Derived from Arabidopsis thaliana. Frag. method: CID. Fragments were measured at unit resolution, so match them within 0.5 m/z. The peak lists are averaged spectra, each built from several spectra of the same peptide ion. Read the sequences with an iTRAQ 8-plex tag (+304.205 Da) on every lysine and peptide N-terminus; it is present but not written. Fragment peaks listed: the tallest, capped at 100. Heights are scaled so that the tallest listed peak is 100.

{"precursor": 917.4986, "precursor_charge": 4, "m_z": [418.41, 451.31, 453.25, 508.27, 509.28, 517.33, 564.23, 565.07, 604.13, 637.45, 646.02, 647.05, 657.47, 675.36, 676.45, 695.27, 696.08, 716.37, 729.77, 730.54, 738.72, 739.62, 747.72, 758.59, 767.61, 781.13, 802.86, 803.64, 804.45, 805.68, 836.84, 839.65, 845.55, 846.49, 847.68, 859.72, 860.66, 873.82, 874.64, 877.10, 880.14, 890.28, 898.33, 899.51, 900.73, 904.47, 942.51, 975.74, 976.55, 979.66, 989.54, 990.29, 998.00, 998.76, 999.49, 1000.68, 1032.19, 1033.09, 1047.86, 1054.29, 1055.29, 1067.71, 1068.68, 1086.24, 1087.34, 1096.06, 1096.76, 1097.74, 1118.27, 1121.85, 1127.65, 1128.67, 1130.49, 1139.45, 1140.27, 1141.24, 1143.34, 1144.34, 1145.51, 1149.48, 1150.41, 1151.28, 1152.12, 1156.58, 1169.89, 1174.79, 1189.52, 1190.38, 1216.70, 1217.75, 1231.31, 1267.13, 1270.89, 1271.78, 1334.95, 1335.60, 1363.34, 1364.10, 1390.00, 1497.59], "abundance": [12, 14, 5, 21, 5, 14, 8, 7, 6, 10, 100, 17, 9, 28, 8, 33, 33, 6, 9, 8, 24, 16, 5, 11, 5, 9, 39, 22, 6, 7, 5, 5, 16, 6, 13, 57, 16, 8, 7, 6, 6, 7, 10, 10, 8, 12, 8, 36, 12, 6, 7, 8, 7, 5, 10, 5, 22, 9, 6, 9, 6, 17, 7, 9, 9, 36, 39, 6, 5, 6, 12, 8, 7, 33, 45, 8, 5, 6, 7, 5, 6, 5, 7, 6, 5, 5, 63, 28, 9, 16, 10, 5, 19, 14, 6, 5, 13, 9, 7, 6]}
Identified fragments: y(1) +K (451.31) | y(2) +G (508.27) | y(3) +E (637.45) | y(5) +TT (839.65) | y(8) +YQS (1217.75) | y(11)^2 +ETL (781.13) | y(12)^2 +E (845.55) | y(14)^2 +LF (975.74) | y(15)^2 +I (1032.19) | y(16)^2 +A (1067.71) | y(17)^2 +G (1096.06) | y(18)^2 +S (1139.45) | y(19)^2 +V (1189.52) | y(20)^2 +Y (1270.89) | y(21)^2 +Q (1334.95) | y(22)^2 +G (1363.34) | b(1) +L (418.41) | b(2) +V (517.33) | b(4) +SA (675.36) | b(7) +PGL (942.51) | b(8) +G (999.49) | b(9) +Q (1127.65) | b(10)^2 +Y (646.02) | b(11) +V (1390.00) | b(14)^2 +SGA (802.86) | b(15)^2 +I (859.72) | b(17)^2 +LF (989.54) | b(18)^2 +E (1054.29) | b(4)-H2O (657.47) | b(21)-H2O^2 (1216.70) | y(2) 13C (509.28) | b(4) 13C (676.45) | b(8) 13C (1000.68) | b(9) 13C (1128.67)
Proposed peptide: LVSAPGLGQYVSGAILFEETLYQSTTEGK
P(correct): 99%
Modified residues: only the fixed ones
Share of listed intensity explained: 50%
Bonds covered: 19 of 28
Source protein: Fructose-bisphosphate aldolase 2, chloroplastic (FBA2, Q944G9)
Location: 102-130
Residues whose order the peaks leave open: S3-A4, P5-L7, L16-F17, E19-L21, Y22-S24